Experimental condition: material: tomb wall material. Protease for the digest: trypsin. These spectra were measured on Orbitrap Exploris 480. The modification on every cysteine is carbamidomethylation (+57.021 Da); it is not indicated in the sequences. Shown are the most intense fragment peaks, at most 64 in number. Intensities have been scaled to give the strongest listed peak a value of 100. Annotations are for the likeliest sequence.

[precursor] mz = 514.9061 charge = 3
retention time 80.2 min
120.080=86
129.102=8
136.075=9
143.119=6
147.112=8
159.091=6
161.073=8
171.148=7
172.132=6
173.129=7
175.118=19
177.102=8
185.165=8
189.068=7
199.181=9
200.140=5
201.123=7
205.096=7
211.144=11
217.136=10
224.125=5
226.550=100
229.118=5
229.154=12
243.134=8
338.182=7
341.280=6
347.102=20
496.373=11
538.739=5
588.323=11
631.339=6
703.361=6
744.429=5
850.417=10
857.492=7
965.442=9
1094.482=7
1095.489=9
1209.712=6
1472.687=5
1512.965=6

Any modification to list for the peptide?
The answer is no.

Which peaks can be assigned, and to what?
120.080: Imm-F | 136.075: Imm-Y | 175.118: y1 | 177.102: a2 | 205.096: b2 | 338.182: y2 | 538.739: y8-H2O++ | 588.323: y4 | 850.417: y6 | 965.442: y7 | 1094.482: y8 | 1095.489: y8 13C

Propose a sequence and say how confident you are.
1. FGMLEDFDHLYR, 99%

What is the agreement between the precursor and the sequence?
The calculated m/z comes out at 514.9064, for an error of -0.5 ppm.